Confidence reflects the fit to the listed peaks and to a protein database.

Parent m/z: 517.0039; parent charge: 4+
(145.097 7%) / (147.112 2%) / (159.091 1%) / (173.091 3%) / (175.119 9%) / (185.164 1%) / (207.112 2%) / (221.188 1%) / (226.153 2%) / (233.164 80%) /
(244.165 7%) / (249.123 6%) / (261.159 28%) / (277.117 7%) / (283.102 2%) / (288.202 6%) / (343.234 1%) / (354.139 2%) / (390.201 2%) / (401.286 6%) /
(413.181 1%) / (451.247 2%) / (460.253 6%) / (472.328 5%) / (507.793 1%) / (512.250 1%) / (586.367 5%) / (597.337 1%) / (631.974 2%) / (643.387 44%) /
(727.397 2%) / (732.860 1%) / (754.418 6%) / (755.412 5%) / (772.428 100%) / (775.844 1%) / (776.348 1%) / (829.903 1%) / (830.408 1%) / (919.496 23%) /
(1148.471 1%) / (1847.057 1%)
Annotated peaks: 147.112 (y1 +K); 244.165 (y2 +P); 343.234 (y3 +V); 755.412 (y6 +PWE); 732.860 (y12++); 829.903 (y14++ +GH); 173.091 (b2 +TA); 226.153 (y2-H2O); 145.097 (a2); 159.091 (immonium W); 830.408 (y14++ 13C)
Likeliest peptide: TAAYGHFGRDSFPWEVPK (confidence 90%)
Mods: none | Chemical formula: C97H133N25O26 | Theoretical neutral mass: 2063.9854 Da | Error: +0.5 ppm | Share of listed intensity explained: 8% | Bonds covered: 7 of 17 | From protein: S-adenosylmethionine synthase isoform type-2 (MAT2A, P31153) | Protein's organism: Homo sapiens | Observed mass: 2063.986 Da

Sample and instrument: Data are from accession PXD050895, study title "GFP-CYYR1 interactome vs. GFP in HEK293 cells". Derived from Homo sapiens. The sample: strain: HEK293; material: cell lysate; extract: GFP-Trap affinity pull-down. Proteolysis: trypsin. Setup: Q Exactive HF-X, HCD.